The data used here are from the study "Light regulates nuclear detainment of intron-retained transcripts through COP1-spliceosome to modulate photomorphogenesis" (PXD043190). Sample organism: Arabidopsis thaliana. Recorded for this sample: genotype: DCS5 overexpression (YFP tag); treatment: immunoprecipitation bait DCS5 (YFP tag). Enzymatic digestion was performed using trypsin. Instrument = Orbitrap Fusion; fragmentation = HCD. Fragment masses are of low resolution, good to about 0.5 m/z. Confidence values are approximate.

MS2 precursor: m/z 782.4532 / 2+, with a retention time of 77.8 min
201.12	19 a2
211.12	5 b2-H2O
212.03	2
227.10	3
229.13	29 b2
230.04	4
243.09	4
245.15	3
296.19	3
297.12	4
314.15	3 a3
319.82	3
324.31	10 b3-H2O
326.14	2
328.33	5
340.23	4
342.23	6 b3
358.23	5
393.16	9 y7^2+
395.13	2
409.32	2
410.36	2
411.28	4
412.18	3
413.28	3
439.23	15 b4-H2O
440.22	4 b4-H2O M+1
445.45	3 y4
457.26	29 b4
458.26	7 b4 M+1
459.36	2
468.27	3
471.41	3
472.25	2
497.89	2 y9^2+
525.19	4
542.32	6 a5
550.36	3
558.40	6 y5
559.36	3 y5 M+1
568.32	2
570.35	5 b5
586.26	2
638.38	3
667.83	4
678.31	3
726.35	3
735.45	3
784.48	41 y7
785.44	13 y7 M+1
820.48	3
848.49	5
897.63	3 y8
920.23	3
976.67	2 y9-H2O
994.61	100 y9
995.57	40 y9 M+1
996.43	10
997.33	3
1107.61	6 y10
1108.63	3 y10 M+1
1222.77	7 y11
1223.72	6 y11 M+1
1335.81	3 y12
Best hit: EVLDIPLPELQGLK
Reliability: 0.99
Modified residues: none
Elemental formula: C72H122N16O22
Calculated mass: 1562.8920 Da
Precursor error: -0.1 ppm
Share of listed intensity explained: 76%
Backbone bonds with an ion: 8 of 13
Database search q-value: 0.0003
Neutral mass: 1562.892 Da
Peptide ends: one end was not made by the enzyme
Residues whose order the peaks leave open: E1-V2, P8-E9, Q11-K14